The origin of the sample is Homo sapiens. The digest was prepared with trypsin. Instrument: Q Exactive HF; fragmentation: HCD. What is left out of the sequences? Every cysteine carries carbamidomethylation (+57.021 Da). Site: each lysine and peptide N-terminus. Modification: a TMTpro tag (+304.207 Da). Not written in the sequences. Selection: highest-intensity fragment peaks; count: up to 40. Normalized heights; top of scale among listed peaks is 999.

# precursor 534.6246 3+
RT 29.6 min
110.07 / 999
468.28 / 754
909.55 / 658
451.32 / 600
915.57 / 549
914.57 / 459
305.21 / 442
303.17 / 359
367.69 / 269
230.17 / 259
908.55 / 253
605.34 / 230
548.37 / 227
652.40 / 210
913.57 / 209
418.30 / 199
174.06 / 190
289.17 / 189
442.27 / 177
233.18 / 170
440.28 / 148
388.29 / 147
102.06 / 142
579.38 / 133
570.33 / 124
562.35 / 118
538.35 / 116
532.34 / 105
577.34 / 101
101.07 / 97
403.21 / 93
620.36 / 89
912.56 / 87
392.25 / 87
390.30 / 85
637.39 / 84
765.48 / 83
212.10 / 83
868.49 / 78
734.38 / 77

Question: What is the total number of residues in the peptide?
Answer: 7 residues long.

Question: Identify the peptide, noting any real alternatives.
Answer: YHEAW[+31.9898]QK
Confidence in the match: fairly confident, 90%

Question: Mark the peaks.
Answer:
| m/z | ion |
|---|---|
| 101.07 | Imm-Q |
| 102.06 | Imm-E |
| 110.07 | Imm-H |
| 303.17 | b2++ |
| 305.21 | tag ion |
| 367.69 | b3++ |
| 403.21 | b4++ |
| 440.28 | a1 |
| 451.32 | y1 |
| 468.28 | b1 |
| 562.35 | y2-NH3 |
| 577.34 | a2 |
| 579.38 | y2 |
| 605.34 | b2 |
| 734.38 | b3 |
| 868.49 | y4 |

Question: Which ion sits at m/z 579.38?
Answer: The peak at m/z 579.38 is the ion y2, which here means the last 2 residues (QK), charge 1+.

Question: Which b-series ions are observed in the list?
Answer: b1, b2, b3 and b4.

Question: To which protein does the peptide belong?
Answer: CTP synthase 1 (CTPS1, P17812), residues 354 to 360.